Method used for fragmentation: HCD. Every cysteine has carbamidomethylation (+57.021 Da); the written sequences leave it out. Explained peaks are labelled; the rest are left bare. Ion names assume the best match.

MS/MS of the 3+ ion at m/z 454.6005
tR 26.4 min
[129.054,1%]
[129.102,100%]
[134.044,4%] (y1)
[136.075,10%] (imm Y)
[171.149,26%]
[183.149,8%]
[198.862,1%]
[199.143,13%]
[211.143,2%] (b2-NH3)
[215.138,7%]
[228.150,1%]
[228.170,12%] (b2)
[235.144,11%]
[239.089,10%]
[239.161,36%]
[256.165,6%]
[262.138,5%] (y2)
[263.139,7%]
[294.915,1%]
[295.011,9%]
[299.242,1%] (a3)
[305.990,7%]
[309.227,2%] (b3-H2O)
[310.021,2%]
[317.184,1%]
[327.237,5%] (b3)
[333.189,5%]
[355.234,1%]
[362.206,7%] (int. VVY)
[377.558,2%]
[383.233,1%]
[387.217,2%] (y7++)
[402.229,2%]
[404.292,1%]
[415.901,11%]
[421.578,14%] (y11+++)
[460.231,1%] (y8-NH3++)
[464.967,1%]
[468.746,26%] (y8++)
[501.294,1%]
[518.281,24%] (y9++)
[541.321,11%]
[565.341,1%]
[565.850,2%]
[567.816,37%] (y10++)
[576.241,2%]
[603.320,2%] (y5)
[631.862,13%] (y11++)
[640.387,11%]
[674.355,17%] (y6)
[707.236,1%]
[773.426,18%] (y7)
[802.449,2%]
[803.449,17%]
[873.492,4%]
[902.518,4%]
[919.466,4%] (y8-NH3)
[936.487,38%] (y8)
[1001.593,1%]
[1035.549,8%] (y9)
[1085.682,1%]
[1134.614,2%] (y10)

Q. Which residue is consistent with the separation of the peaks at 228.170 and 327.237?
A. With a residue mass of 99.068, valine (V) matches the gap of 99.067.

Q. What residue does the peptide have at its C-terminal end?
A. It is aspartate (D).

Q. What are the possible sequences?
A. VKVVYVARNAKD - firm